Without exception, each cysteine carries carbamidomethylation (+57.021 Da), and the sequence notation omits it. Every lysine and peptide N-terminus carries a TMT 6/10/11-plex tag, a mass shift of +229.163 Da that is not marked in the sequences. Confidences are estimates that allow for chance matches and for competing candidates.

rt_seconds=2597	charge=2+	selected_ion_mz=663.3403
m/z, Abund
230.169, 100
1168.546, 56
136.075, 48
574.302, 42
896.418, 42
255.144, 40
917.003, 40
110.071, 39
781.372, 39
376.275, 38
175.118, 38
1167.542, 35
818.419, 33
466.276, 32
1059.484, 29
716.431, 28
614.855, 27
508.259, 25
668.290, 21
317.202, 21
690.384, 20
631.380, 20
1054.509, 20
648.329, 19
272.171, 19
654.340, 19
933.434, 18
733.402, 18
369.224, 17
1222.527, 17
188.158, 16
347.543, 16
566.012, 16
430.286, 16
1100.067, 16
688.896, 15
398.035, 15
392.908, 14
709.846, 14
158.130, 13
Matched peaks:
136.08,immonium Y
175.12,y1
230.17,whole tag
255.14,y2-NH3
272.17,y2
508.26,b2
654.34,precursor-H2O^2
668.29,b3
781.37,b4
818.42,y7
933.43,y8
1054.51,b7
Interpretation: YDCIVSSPR 99%
Formula: C54[13C]4H93N14[15N]O18S | Precursor mass error: +0.9 ppm | Protein match: procollagen-lysine 5-dioxygenase (PLOD3, A0ABI7W8X2) | Location: 760-768 | Precursor neutral mass: 1324.666 Da | Stretches of unproven order: V5-S7
Probably mixed in: STAYEDYYYHPPPR/3 at m/z 663.32, with y3 369.22, y4 466.28, b6 896.42, b7 1059.48, b8 1222.53

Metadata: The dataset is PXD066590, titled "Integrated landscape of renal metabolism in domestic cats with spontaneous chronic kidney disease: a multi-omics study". Material from Felis catus was analysed. Sample conditions: material: kidney cortex. Protease for the digest: trypsin. The instrument used was Orbitrap Fusion Lumos.